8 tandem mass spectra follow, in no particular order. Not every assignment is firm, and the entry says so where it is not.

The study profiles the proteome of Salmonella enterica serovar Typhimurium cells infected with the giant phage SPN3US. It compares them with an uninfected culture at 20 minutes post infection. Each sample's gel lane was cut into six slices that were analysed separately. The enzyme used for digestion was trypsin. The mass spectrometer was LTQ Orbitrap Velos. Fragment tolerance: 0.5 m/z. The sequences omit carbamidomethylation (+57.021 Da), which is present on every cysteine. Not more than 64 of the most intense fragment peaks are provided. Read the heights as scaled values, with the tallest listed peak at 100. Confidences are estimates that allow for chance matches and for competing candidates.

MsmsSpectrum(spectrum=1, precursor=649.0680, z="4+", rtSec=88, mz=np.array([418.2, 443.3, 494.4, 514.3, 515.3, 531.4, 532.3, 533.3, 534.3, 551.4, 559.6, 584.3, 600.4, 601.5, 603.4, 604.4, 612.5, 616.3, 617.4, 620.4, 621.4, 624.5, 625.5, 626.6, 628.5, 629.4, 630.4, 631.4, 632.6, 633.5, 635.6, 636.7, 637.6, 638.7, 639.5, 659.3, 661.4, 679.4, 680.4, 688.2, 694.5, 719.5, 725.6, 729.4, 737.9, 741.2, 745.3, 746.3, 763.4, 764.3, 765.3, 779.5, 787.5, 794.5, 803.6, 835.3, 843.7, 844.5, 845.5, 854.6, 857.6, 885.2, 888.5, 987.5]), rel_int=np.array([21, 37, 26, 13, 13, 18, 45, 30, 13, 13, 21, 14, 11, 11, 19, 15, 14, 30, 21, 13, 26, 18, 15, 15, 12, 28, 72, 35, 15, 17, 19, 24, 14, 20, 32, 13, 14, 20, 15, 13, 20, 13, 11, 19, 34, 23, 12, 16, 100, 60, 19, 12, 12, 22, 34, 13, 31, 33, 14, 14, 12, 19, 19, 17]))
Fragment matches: {"418.2": "y3", "443.3": "y7++", "531.4": "y4", "603.4": "b11++", "630.4": "y11++", "659.3": "y5", "694.5": "y12++", "737.9": "y13++", "803.6": "y14++", "854.6": "b16++", "888.5": "b8", "987.5": "b9"}
Best match: TLNAEIVFVMSQGTDTPEQLNER at M+1 [firm]

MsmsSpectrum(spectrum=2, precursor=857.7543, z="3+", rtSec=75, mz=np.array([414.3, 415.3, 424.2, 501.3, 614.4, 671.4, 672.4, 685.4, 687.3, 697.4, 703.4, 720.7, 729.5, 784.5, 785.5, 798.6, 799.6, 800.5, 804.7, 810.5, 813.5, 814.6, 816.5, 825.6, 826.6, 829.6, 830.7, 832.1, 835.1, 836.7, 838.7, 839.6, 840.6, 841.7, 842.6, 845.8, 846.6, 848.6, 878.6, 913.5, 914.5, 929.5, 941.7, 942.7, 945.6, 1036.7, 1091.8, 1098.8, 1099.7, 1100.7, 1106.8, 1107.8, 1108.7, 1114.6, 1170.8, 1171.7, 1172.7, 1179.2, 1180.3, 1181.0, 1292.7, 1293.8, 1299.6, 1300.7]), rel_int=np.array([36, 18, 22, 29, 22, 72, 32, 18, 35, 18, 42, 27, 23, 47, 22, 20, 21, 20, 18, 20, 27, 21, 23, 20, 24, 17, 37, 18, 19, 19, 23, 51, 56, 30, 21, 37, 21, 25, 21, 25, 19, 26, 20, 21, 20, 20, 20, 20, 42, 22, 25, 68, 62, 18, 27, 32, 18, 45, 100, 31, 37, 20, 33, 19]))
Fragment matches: {"501.3": "y3", "614.4": "y4", "671.4": "y5", "672.4": "y5 M+1", "784.5": "y6", "785.5": "y6 M+1", "810.5": "b8", "913.5": "y7", "945.6": "y15++", "1036.7": "b10", "1114.6": "y8-NH3", "1180.3": "y20++"}
Best match: IVGSPDLKPETSESW[Dioxidation]ELGLYYR [tentative]

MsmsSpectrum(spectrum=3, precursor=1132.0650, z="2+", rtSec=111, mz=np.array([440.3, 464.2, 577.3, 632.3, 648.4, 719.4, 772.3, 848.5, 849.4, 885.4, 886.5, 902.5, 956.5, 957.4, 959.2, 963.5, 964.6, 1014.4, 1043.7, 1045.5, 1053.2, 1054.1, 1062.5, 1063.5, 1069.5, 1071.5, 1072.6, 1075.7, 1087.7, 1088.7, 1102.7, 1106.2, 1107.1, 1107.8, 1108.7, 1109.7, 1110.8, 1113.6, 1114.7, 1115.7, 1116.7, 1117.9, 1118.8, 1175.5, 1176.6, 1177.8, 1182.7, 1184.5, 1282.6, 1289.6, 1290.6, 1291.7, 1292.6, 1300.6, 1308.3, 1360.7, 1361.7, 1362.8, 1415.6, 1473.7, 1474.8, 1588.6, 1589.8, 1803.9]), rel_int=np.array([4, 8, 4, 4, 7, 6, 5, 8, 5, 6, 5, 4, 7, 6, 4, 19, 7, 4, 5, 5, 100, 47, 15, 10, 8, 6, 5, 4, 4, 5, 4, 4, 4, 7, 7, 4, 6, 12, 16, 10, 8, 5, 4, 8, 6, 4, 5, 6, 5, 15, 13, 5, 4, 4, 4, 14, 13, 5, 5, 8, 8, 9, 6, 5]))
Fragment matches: {"464.2": "y4", "577.3": "y5", "648.4": "y6", "719.4": "y7", "772.3": "b9-H2O", "848.5": "y8", "849.4": "y8 M+1", "885.4": "b10-H2O", "902.5": "y18++", "956.5": "b11-H2O", "963.5": "y9", "964.6": "y9 M+1", "1045.5": "y10-NH3", "1053.2": "y21++", "1062.5": "y10", "1063.5": "y10 M+1", "1071.5": "b12-NH3", "1072.6": "b12-NH3 M+1", "1175.5": "y11", "1176.6": "y11 M+1", "1184.5": "b13-NH3", "1282.6": "b14-H2O", "1289.6": "y12", "1290.6": "y12 M+1", "1300.6": "b14", "1360.7": "y13", "1361.7": "y13 M+1", "1415.6": "b15", "1473.7": "y14", "1474.8": "y14 M+1", "1588.6": "y15", "1589.8": "y15 M+1", "1803.9": "y18"}
Best match: GTPGFSGADLANLVN[Deamidated]EAALFAAR [firm]

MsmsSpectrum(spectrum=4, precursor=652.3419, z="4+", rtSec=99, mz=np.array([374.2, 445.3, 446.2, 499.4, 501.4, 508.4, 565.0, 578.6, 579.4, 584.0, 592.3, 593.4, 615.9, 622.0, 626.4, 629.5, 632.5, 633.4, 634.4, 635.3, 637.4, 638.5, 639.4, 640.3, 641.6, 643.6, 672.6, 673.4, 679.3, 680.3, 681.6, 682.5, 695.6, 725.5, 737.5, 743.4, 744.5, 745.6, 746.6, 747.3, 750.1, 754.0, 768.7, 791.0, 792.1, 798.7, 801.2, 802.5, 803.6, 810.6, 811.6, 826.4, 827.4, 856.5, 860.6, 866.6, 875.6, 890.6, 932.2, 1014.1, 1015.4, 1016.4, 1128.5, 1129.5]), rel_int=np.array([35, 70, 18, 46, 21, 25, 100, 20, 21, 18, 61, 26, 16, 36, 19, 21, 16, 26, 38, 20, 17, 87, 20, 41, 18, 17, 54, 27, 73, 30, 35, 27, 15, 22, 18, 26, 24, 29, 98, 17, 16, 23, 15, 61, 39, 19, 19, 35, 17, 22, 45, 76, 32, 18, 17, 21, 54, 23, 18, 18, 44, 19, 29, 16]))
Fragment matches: {"501.4": "y9++", "579.4": "y5", "622.0": "y17+++", "626.4": "b7-H2O", "672.6": "y13++", "725.5": "b8-H2O", "743.4": "b8", "754.0": "y14++", "811.6": "y15++", "856.5": "b9", "875.6": "y16++", "932.2": "y17++", "1014.1": "b20++"}
Best match: TGTVLTAVLQDYGTLAGHDIYIAGR at M+1 [good] / TGTVLTAVLQ[Deamidated]DYGTLAGHDIYIAGR [speculative]

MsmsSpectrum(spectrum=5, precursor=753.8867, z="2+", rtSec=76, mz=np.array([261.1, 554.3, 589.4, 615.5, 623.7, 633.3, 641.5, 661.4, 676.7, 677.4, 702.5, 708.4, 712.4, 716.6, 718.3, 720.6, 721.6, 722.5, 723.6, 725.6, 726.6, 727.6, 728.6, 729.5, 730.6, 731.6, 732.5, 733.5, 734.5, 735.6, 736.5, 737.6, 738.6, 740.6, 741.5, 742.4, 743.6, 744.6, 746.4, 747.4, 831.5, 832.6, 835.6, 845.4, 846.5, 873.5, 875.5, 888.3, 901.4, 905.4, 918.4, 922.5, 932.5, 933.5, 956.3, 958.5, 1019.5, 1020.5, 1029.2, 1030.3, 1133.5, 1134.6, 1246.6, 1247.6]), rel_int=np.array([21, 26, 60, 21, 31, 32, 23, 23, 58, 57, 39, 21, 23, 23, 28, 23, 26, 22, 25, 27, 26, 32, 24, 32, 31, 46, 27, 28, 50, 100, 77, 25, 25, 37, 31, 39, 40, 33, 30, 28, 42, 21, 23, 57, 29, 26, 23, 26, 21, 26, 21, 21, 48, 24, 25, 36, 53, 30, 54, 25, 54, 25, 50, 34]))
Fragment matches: {"261.1": "b2", "589.4": "y5", "623.7": "y11++", "702.5": "y6", "831.5": "y7", "832.6": "y7 M+1", "901.4": "b8-NH3", "918.4": "b8", "932.5": "y8", "933.5": "y8 M+1", "1019.5": "y9", "1020.5": "y9 M+1", "1133.5": "y10", "1246.6": "y11"}
Best match: MQ[Deamidated]LNSTEISELIK [good]

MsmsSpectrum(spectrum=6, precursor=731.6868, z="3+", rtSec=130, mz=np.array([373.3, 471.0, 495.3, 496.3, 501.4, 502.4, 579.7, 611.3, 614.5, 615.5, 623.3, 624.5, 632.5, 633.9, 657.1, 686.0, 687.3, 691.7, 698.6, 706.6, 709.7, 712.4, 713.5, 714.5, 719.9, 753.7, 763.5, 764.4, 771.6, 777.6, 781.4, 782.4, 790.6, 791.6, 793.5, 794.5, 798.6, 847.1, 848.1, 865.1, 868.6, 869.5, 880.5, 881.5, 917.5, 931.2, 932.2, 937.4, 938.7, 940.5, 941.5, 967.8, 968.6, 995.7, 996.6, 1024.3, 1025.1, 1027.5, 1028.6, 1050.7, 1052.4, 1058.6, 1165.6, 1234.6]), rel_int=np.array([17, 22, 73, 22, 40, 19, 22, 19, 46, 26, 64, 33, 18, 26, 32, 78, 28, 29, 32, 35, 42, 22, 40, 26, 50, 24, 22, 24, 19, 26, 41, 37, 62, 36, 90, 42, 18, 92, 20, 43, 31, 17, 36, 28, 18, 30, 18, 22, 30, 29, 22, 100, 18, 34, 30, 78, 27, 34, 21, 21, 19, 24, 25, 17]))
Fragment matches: {"471.0": "y8++", "495.3": "y4", "496.3": "y4 M+1", "611.3": "b5", "623.3": "y5", "624.5": "y5 M+1", "657.1": "y12++", "706.6": "y13++", "719.9": "b14-H2O++", "764.4": "b7-NH3", "781.4": "b7", "793.5": "y7", "794.5": "y7 M+1", "865.1": "y16++", "880.5": "b8", "931.2": "b17++", "938.7": "y17++", "940.5": "y8", "941.5": "y8 M+1", "1027.5": "y9", "1028.6": "y9 M+1", "1052.4": "b10", "1165.6": "b11", "1234.6": "b12-H2O"}
Best match: NSDFFGLVDGLSFGIQYQGK at M+1 [tentative] / NSDFFGLVDGLSFGIQ[Deamidated]YQGK [speculative] / NSDFFGLVDGLSFGIQYQ[Deamidated]GK [speculative]

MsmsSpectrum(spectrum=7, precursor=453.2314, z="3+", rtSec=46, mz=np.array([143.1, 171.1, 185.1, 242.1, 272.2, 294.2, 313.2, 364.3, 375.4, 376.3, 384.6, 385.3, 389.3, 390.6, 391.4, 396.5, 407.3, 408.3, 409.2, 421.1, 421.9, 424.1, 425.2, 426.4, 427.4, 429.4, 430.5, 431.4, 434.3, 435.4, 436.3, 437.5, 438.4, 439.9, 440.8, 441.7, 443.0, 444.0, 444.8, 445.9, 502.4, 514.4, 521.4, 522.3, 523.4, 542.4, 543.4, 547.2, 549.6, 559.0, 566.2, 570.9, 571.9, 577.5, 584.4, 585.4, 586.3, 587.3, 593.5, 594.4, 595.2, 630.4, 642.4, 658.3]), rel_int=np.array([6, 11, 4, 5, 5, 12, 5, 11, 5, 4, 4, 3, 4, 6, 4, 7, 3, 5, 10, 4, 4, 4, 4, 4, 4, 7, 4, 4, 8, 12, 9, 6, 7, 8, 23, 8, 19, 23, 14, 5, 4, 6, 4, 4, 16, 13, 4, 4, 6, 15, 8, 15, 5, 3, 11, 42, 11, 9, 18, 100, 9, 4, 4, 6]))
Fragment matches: {"185.1": "b2", "272.2": "b3", "294.2": "y5++", "523.4": "b6", "542.4": "y10++", "585.4": "y11++"}
Best match: ALSPGPMNPDISR at M+3 [firm]

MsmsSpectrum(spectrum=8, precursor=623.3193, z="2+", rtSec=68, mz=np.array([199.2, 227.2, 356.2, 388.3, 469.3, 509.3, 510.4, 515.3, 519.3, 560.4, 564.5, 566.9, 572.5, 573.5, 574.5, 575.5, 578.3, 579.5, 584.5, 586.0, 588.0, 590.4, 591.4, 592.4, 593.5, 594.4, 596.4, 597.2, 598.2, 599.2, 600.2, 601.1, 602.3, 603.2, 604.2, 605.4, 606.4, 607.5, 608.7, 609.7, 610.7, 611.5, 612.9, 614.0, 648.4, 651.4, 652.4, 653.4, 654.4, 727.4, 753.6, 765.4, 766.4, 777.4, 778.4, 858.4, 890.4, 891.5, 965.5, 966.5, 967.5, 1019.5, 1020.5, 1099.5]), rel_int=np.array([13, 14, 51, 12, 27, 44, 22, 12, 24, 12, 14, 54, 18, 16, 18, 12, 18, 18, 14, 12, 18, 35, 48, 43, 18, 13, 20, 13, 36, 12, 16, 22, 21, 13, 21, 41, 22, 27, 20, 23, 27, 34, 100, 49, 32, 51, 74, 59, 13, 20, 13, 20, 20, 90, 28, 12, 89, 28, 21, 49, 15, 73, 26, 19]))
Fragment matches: {"199.2": "a2", "227.2": "b2", "356.2": "b3", "388.3": "y3", "469.3": "b4", "519.3": "y4", "566.9": "y9++", "598.2": "b5", "599.2": "b5 M+1", "648.4": "y5", "727.4": "b6", "777.4": "y6", "778.4": "y6 M+1", "858.4": "b7", "890.4": "y7", "891.5": "y7 M+1", "1019.5": "y8", "1020.5": "y8 M+1", "1099.5": "b9"}
Best match: [Acetyl]-ALEIEEMQLK [good]